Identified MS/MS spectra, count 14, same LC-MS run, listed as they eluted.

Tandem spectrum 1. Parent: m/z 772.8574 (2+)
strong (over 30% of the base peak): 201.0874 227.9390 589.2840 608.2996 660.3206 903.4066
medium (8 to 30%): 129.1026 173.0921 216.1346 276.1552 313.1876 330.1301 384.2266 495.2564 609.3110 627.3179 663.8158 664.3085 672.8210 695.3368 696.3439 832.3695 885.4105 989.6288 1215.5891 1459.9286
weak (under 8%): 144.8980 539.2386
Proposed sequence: AEEPSKAGDAPSEEK [very high]
Calculated mass: 1543.7002 Da; Backbone bonds with an ion: 7 of 14; Observed mass: 1543.700 Da; Order taken from the database: A1-E2, P4-K6, G8-D9, P11-E13, E14-K15
Fragment ions: 129.1026 y1-H2O+, 173.0921 a2+, 201.0874 b2+, 216.1346 int. SK, 276.1552 y2+, 313.1876 int. PSK, 330.1301 b3+, 384.2266 int. PSKA, 589.2840 y5+, 608.2996 y12++, 660.3206 y6+, 663.8158 y13-H2O++, 664.3085 y13-NH3++, 672.8210 y13++, 695.3368 b7-H2O+, 832.3695 y8+, 903.4066 y9+, 1215.5891 y12+

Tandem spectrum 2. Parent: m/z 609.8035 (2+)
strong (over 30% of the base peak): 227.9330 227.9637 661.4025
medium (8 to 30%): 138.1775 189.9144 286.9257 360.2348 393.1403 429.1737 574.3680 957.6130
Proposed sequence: (pyro)-QSTEESTIGRK [high]
Calculated mass: 1217.5888 Da; Backbone bonds with an ion: 3 of 10; Observed mass: 1217.592 Da; Order taken from the database: Q1-E5, T7-I8, G9-K11
Fragment ions: 360.2348 y3+, 574.3680 y5+, 661.4025 y6+

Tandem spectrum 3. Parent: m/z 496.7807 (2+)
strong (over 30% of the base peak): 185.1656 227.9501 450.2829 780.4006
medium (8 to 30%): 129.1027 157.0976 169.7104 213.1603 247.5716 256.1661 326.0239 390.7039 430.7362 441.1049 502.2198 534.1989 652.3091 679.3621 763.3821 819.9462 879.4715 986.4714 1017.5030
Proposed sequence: IVTNDFRK [very high]
Calculated mass: 991.5451 Da; Backbone bonds with an ion: 3 of 7; Observed mass: 991.547 Da; Order taken from the database: T3-D5, F6-K8
Fragment ions: 129.1027 y1-H2O+, 185.1656 a2+, 213.1603 b2+, 390.7039 y6++, 450.2829 y3+, 763.3821 y6-NH3+, 780.4006 y6+, 879.4715 y7+

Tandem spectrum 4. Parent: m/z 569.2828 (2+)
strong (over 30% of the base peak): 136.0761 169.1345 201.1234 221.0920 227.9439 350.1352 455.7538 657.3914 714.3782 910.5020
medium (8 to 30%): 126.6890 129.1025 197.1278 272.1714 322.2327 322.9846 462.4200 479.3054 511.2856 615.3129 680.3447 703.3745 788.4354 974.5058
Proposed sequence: YGEMPVDKAK [high]
Calculated mass: 1136.5536 Da; Backbone bonds with an ion: 4 of 9; Observed mass: 1136.551 Da; Order taken from the database: P5-K10
Fragment ions: 129.1025 y1-H2O+, 136.0761 imm Y, 169.1345 int. PV-CO, 197.1278 int. PV, 201.1234 y2-NH3+, 221.0920 b2+, 350.1352 b3+, 511.2856 int. PVDKA, 657.3914 y6+, 788.4354 y7+, 974.5058 y9+

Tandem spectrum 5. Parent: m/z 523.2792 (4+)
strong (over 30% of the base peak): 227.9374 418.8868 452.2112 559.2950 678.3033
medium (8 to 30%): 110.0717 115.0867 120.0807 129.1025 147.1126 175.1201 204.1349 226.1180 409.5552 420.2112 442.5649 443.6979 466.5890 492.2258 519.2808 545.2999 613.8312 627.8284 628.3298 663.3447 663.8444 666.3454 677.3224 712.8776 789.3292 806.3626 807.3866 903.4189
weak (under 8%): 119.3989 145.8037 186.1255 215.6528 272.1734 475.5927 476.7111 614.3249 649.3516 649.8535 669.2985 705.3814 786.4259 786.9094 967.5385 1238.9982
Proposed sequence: SRPHEGTRPVHAVFVSEGK [high]
Calculated mass: 2089.0817 Da; Backbone bonds with an ion: 8 of 18; Observed mass: 2089.088 Da; Order taken from the database: S1-V10, S16-E17
Fragment ions: 110.0717 imm H, 120.0807 imm F, 129.1025 y1-H2O+, 147.1126 y1+, 186.1255 y2-H2O+, 204.1349 y2+, 418.8868 b11+++, 420.2112 y4+, 442.5649 b12+++, 475.5927 b13+++, 519.2808 y5+, 559.2950 b10++, 627.8284 b11++, 628.3298 b11++ isotope, 663.3447 b12++, 663.8444 b12++ isotope, 666.3454 y6+, 705.3814 y13-NH3++, 712.8776 b13++, 786.4259 b14++

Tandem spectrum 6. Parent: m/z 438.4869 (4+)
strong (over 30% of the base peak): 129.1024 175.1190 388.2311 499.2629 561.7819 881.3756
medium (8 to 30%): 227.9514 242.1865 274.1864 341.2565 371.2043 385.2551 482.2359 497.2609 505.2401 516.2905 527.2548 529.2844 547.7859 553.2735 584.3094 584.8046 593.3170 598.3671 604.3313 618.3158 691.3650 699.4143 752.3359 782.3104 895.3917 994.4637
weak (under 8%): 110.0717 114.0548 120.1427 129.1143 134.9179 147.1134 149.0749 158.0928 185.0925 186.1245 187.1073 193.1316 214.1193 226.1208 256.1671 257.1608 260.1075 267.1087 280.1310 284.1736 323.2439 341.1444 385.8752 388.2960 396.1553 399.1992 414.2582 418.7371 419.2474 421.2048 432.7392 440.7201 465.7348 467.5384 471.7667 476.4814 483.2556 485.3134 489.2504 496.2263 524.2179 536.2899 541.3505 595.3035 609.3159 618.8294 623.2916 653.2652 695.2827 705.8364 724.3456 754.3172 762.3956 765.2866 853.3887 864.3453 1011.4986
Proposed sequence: LKVSGNQHEELQNVR [very high]
Calculated mass: 1749.9122 Da; Backbone bonds with an ion: 10 of 14; Observed mass: 1749.918 Da; Order taken from the database: L1-K2, S4-G5, N6-H8
Fragment ions: 110.0717 imm H, 129.1143 imm R, 158.0928 y1-NH3+, 175.1190 y1+, 242.1865 b2+, 257.1608 y2-NH3+, 274.1864 y2+, 323.2439 b3-H2O+, 341.2565 b3+, 371.2043 y3-NH3+, 388.2311 y3+, 396.1553 int. HEE, 432.7392 b8++, 485.3134 b5+, 497.2609 b9++, 499.2629 y4-NH3+, 516.2905 y4+, 553.2735 b10-NH3++, 561.7819 b10++, 584.3094 p+++, 609.3159 b11-H2O++, 705.8364 y12++

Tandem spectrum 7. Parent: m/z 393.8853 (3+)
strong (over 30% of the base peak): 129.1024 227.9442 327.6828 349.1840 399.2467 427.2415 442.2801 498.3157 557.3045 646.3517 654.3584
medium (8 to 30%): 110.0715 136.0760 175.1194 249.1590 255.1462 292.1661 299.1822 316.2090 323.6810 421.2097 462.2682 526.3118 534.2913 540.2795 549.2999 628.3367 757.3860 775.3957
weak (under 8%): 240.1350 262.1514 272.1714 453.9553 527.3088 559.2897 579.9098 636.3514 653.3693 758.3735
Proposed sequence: LYKEPSISSR [high]
Calculated mass: 1178.6295 Da; Backbone bonds with an ion: 7 of 9; Observed mass: 1178.634 Da; Order taken from the database: L1-K3
Fragment ions: 136.0760 imm Y, 175.1194 y1+, 249.1590 a2+, 262.1514 y2+, 323.6810 y6++, 349.1840 y3+, 421.2097 int. YKE, 462.2682 y4+, 534.2913 b4+, 549.2999 y5+, 628.3367 y6-H2O+, 646.3517 y6+, 757.3860 y7-H2O+, 758.3735 y7-NH3+, 775.3957 y7+

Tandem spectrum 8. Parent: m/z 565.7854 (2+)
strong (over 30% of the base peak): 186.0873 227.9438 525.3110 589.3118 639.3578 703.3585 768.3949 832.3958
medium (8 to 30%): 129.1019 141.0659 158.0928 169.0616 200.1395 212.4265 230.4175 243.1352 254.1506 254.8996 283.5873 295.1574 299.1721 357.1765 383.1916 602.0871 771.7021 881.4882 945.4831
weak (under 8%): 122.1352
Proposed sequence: ANLENPM(ox)RLG [high]
Calculated mass: 1129.5550 Da; Backbone bonds with an ion: 4 of 9; Observed mass: 1129.556 Da; Order taken from the database: A1-N2, P6-G10
Fragment ions: 158.0928 a2+, 169.0616 b2-NH3+, 186.0873 b2+, 243.1352 int. LE, 295.1574 y5++, 299.1721 b3+, 357.1765 int. NLE, 525.3110 y5-CH4SO+, 589.3118 y5+, 639.3578 y6-CH4SO+, 703.3585 y6+, 768.3949 y7-CH4SO+, 832.3958 y7+, 881.4882 y8-CH4SO+, 945.4831 y8+

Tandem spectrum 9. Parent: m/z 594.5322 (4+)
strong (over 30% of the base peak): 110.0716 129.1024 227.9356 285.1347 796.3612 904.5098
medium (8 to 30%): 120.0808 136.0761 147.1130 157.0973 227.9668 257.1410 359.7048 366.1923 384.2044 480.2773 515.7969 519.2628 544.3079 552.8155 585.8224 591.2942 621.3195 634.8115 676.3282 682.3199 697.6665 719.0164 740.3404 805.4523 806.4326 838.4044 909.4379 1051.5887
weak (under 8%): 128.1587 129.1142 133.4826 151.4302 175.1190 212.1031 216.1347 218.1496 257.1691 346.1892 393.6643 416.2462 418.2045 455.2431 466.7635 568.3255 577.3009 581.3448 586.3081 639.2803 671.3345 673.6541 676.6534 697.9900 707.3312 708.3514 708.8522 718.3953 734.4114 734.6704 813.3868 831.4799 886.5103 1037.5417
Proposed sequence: GVEAARDNM(ox)FSGSKINYTENR [very high]
Calculated mass: 2374.0972 Da; Backbone bonds with an ion: 12 of 20; Observed mass: 2374.100 Da; Order taken from the database: G1-V2, E3-A4, A5-N8, G12-S13, Y17-T18, E19-N20
Fragment ions: 120.0808 imm F, 129.1024 a2+, 129.1142 imm R, 136.0761 imm Y, 157.0973 b2+, 175.1190 y1+, 418.2045 y3+, 519.2628 y8++, 591.2942 y10++, 634.8115 y11++, 673.6541 y17+++, 682.3199 y5+, 708.3514 y12++, 708.8522 y12++ isotope, 740.3404 y19+++, 796.3612 y6+, 813.3868 b8+, 838.4044 b16-H2O++, 909.4379 y7+, 1037.5417 y8+
Likely interfering peptide: HFVALSTNTAK, charge 2, m/z 594.82; its peaks: 147.1130 y1+, 218.1496 y2+, 285.1347 b2+, 384.2044 b3+, 455.2431 b4+, 568.3255 b5+, 621.3195 y6+, 904.5098 y9+

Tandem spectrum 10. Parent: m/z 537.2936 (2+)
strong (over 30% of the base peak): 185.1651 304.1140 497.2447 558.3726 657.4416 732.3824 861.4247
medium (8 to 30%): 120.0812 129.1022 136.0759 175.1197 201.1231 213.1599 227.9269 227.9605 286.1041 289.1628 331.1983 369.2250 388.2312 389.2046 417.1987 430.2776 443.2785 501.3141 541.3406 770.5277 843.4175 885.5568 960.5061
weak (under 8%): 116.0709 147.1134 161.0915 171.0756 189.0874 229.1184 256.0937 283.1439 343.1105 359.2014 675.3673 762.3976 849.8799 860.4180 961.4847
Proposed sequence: LVEGC(cam)LIGGR [very high]
Calculated mass: 1072.5699 Da; Backbone bonds with an ion: 6 of 9; Observed mass: 1072.573 Da; Order taken from the database: C5-I7
Fragment ions: 175.1197 y1+, 185.1651 a2+, 213.1599 b2+, 289.1628 y3+, 675.3673 y6+, 732.3824 y7+, 843.4175 y8-H2O+, 861.4247 y8+, 960.5061 y9+

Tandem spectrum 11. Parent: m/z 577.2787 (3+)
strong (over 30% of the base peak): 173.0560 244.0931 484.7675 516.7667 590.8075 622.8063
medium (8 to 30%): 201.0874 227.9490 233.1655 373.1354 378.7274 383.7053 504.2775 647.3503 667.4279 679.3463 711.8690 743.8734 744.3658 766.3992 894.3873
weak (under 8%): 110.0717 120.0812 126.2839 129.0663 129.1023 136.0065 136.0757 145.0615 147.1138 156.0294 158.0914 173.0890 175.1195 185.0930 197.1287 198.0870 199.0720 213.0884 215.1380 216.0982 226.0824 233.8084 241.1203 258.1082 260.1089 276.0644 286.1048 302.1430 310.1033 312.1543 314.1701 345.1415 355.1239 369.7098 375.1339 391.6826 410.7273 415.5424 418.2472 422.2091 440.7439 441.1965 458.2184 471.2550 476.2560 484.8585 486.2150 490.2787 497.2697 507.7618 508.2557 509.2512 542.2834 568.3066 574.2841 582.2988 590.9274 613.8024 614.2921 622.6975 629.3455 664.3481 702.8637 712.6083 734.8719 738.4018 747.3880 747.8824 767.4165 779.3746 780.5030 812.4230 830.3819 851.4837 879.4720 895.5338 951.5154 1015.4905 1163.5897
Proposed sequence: DGAELPDPDRM(ox)VVSGR [very high]
Calculated mass: 1728.8101 Da; Backbone bonds with an ion: 10 of 15; Observed mass: 1728.814 Da; Order taken from the database: D1-G2, P8-D9, M11-V12, V13-G15
Fragment ions: 129.0663 int. GA, 145.0615 a2+, 158.0914 y1-NH3+, 173.0560 b2+, 175.1195 y1+, 185.0930 int. PD-CO, 201.0874 int. AE, 213.0884 int. PD, 216.0982 a3+, 226.0824 b3-H2O+, 244.0931 b3+, 258.1082 int. GAE, 302.1430 y3-NH3+, 314.1701 int. AEL, 345.1415 a4+, 355.1239 b4-H2O+, 373.1354 b4+, 378.7274 y7-CH4SO++, 410.7273 y7++, 418.2472 y4+, 484.7675 y9-CH4SO++, 486.2150 b5+, 507.7618 y9-H2O++, 508.2557 y9-NH3++, 516.7667 y9++, 542.2834 y10-CH4SO++, 574.2841 y10++, 590.8075 y11-CH4SO++, 613.8024 y11-H2O++, 614.2921 y11-NH3++, 622.8063 y11++, 647.3503 y12-CH4SO++, 664.3481 y6+, 679.3463 y12++, 711.8690 y13-CH4SO++, 734.8719 y13-H2O++, 743.8734 y13++, 1015.4905 y9-NH3+

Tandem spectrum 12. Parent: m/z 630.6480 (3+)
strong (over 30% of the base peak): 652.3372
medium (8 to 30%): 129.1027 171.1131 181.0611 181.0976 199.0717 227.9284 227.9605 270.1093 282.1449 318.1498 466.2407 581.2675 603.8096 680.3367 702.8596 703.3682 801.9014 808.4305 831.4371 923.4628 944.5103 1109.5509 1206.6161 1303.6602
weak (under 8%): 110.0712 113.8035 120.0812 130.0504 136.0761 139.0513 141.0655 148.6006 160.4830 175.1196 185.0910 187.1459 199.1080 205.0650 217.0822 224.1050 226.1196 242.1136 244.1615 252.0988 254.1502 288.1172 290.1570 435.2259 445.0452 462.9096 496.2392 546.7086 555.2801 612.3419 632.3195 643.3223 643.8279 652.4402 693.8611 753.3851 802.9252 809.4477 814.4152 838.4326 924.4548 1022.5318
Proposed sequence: (ac)-SSAPTTPPSVDKVDGFSR [very high]
Calculated mass: 1888.9167 Da; Backbone bonds with an ion: 15 of 17; Observed mass: 1888.922 Da; Order taken from the database: G15-S17
Fragment ions: 120.0812 imm F, 130.0504 b1+, 171.1131 int. PT-CO, 175.1196 y1+, 181.0976 int. PT-H2O, 185.0910 int. PS, 199.0717 b2-H2O+, 199.1080 int. PT, 217.0822 b2+, 270.1093 b3-H2O+, 282.1449 int. PPS, 288.1172 b3+, 466.2407 y4+, 496.2392 int. PPSVD, 555.2801 y10++, 581.2675 y5+, 603.8096 y11++, 643.3223 y12-H2O++, 643.8279 y12-NH3++, 652.3372 y12++, 680.3367 y6+, 693.8611 y13-H2O++, 702.8596 y13++, 753.3851 y14++, 801.9014 y15++, 808.4305 y7+, 923.4628 y8+, 1022.5318 y9+, 1109.5509 y10+, 1206.6161 y11+, 1303.6602 y12+

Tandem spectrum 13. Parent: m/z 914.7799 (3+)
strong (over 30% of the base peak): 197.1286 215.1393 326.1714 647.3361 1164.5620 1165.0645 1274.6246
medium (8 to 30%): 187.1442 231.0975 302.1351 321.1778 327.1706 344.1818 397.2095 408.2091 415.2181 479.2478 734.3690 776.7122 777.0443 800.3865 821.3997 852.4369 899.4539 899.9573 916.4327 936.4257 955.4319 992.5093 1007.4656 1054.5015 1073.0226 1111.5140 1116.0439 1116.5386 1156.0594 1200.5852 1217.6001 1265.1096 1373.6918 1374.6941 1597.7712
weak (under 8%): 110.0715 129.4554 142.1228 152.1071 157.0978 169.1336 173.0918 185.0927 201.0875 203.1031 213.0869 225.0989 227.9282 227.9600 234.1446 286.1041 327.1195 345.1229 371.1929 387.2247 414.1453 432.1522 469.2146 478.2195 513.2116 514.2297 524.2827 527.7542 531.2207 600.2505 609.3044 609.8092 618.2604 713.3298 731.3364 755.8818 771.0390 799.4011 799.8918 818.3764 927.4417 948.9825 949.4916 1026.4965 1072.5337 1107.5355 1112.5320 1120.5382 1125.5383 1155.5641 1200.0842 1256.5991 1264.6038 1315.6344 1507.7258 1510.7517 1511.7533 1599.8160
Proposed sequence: LTEAPSC(cam)SVSISHVGPIADSSPAASSSK [very high]
Calculated mass: 2741.3178 Da; Backbone bonds with an ion: 22 of 27; Observed mass: 2741.318 Da; Order taken from the database: L1-T2, S6-C7, S10-I11, P22-A23, S27-K28
Fragment ions: 110.0715 imm H, 157.0978 int. VG, 173.0918 int. EA-CO, 185.0927 int. PS, 187.1442 a2+, 197.1286 b2-H2O+, 201.0875 int. EA, 203.1031 int. TE-CO, 213.0869 int. TE-H2O, 215.1393 b2+, 225.0989 int. SH, 231.0975 int. TE, 234.1446 y2+, 302.1351 int. TEA, 321.1778 y3+, 326.1714 b3-H2O+, 344.1818 b3+, 345.1229 int. PSC(cam), 387.2247 a4+, 397.2095 b4-H2O+, 408.2091 y4+, 415.2181 b4+, 432.1522 int. PSC(cam)S, 479.2478 y5+, 531.2207 int. PSC(cam)SV, 609.3044 y13++, 609.8092 y13++ isotope, 618.2604 int. PSC(cam)SVS, 647.3361 y7+, 734.3690 y8+, 755.8818 y16++, 799.4011 y17++, 800.3865 y25+++, 821.3997 y9+, 899.4539 y19++, 899.9573 y19++ isotope, 936.4257 y10+, 948.9825 y20++, 949.4916 y20++ isotope, 992.5093 y21++, 1007.4656 y11+, 1116.0439 y23++, 1116.5386 y23++ isotope, 1120.5382 y12+, 1155.5641 y24-H2O++, 1156.0594 y24-NH3++, 1164.5620 y24++, 1165.0645 y24++ isotope, 1200.0842 y25++, 1200.5852 y13-NH3+, 1217.6001 y13+, 1264.6038 y26++, 1265.1096 y26++ isotope, 1274.6246 y14+, 1373.6918 y15+, 1374.6941 y15+ isotope, 1507.7258 b15-H2O+, 1510.7517 y16+, 1511.7533 y16+ isotope, 1597.7712 y17+

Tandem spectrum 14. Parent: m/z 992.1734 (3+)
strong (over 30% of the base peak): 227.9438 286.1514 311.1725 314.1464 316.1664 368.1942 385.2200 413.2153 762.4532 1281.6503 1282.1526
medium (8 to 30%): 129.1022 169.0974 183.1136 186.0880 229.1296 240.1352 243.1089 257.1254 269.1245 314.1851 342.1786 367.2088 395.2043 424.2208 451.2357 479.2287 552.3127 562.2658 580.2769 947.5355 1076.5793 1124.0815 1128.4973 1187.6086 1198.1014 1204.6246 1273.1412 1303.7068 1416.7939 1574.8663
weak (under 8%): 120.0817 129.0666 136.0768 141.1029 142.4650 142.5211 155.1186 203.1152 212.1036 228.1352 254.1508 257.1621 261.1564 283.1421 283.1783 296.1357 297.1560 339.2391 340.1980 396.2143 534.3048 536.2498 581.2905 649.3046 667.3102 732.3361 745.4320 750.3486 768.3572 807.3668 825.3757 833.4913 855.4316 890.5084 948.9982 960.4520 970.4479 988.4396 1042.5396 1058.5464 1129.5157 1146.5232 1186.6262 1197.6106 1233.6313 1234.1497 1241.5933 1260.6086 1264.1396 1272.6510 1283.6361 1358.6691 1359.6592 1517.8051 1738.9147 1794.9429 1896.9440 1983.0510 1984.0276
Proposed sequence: AGGAGVPAFYTSTGYGTLVQEGGAPIKYNK [very high]
Calculated mass: 2973.4872 Da; Backbone bonds with an ion: 21 of 29; Observed mass: 2973.498 Da; Order taken from the database: A1-G2, P7-A8, T11-T13, G14-Y15, G16-T17, P25-I26, N29-K30
Fragment ions: 120.0817 imm F, 129.0666 b2+, 129.1022 y1-H2O+, 136.0768 imm Y, 186.0880 b3+, 228.1352 int. AGV, 229.1296 a4+, 243.1089 int. GGAG, 254.1508 int. GVP, 257.1254 b4+, 261.1564 y2+, 283.1421 int. GGAP, 286.1514 a5+, 296.1357 b5-H2O+, 314.1464 b5+, 316.1664 int. PAF, 339.2391 int. PIK, 385.2200 a6+, 395.2043 b6-H2O+, 413.2153 b6+, 424.2208 y3+, 479.2287 int. PAFY, 534.3048 y4-H2O+, 552.3127 y4+, 580.2769 int. PAFYT, 667.3102 int. PAFYTS, 745.4320 y6-NH3+, 762.4532 y6+, 833.4913 y7+, 890.5084 y8+, 947.5355 y9+, 1042.5396 y20++, 1076.5793 y10+, 1124.0815 y21++, 1186.6262 y11-H2O+, 1187.6086 y11-NH3+, 1197.6106 y22++, 1204.6246 y11+, 1272.6510 y24-H2O++, 1273.1412 y24-NH3++, 1281.6503 y24++, 1282.1526 y24++ isotope, 1303.7068 y12+, 1416.7939 y13+, 1574.8663 y15+, 1794.9429 y17+

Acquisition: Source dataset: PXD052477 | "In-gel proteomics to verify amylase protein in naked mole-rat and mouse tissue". Species in the dataset: Mus musculus and Heterocephalus glaber. Recorded for this sample: extract: in-gel tryptic digest. Digestion: trypsin. Recorded with HCD fragmentation (instrument: Orbitrap Exploris 480).